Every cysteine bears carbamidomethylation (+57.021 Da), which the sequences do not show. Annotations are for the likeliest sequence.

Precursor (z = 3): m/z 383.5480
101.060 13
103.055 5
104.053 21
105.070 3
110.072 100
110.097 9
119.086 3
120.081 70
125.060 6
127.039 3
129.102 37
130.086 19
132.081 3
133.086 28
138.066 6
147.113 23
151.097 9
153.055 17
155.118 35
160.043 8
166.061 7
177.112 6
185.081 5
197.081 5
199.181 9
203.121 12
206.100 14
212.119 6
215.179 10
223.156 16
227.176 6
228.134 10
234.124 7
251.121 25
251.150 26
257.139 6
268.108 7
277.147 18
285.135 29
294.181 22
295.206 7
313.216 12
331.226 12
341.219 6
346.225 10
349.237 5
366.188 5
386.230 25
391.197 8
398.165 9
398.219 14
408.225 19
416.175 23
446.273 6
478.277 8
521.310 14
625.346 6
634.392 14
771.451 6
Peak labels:
* 110.072 = Imm-H
* 120.081 = Imm-F
* 129.102 = y1-H2O
* 285.135 = FH internal
* 251.150 = HL internal
* 386.230 = y6(2+)
* 147.113 = y1
* 416.175 = MFH internal
* 294.181 = y2
* 104.053 = Imm-M
* 130.086 = y1-NH3
* 408.225 = y3
* 223.156 = HL-CO internal
* 521.310 = y4
* 634.392 = y5
* 398.219 = FHL internal
* 203.121 = a2
* 228.134 = IN internal
* 199.181 = LI-CO internal
* 391.197 = y3-NH3
* 478.277 = HLIN internal
* 771.451 = y6
* 227.176 = LI internal
* 257.139 = FH-CO internal
* 341.219 = LIN internal
Peptide: VMFHLINFK
P(correct): 99%
Modifications: none | Theoretical neutral mass: 1147.6212 Da | Mass error: +0.8 ppm | Share of listed intensity explained: 62% | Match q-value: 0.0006 | Neutral mass: 1147.622 Da | Termini: one end was not made by the enzyme | Order not fixed by the main ion series: V1-F3

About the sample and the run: The specimen is from Rattus norvegicus. Sample conditions: method: nanoLC-MS/MS, data-dependent acquisition, label-free. Proteolysis: trypsin.